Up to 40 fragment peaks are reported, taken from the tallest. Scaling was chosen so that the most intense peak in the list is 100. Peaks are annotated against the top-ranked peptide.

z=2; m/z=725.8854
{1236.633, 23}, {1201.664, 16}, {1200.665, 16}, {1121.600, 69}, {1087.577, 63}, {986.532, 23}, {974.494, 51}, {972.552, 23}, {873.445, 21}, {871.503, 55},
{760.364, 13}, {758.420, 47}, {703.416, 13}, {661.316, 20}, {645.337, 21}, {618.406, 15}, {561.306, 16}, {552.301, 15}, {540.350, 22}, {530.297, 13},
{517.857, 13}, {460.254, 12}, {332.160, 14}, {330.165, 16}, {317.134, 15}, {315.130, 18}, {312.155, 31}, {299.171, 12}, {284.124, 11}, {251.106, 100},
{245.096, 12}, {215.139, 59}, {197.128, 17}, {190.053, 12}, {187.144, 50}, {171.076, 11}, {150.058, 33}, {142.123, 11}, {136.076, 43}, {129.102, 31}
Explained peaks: 136.076 is imm Y | 150.058 is y1 | 187.144 is a2 | 197.128 is b2-H2O | 215.139 is b2 | 251.106 is y2 | 284.124 is DPA internal | 299.171 is GQI internal | 312.155 is b3-H2O | 330.165 is b3 | 332.160 is PAY internal | 460.254 is PAYK internal | 552.301 is y10-H2O²⁺ | 561.306 is y10²⁺ | 645.337 is PAYKGQ internal | 661.316 is b6 | 974.494 is b9 | 1087.577 is b10 | 1121.600 is y10 | 1200.665 is b11 | 1201.664 is b11 iso1 | 1236.633 is y11
What it could be: {"ITDPAYKGQILTM": 0.99}
Modifications: none | Elemental formula: C65H107N15O20S | Precursor mass error: +1.7 ppm | Explained intensity: 66% | Bonds covered: 7 of 12 | Protein: Carbamoyl-phosphate synthase [ammonia], mitochondrial (CPS1, P31327) | Residues: 84-96 | Organism: Homo sapiens

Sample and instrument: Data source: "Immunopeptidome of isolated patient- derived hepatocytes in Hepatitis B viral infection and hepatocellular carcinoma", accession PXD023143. The sample originates from Homo sapiens. The sample: extract: HLA-I bound peptides (immunoprecipitation). The analysis was done without digesting the sample with a protease. The fragmentation method was HCD, and the measurements were made on Orbitrap Fusion Lumos.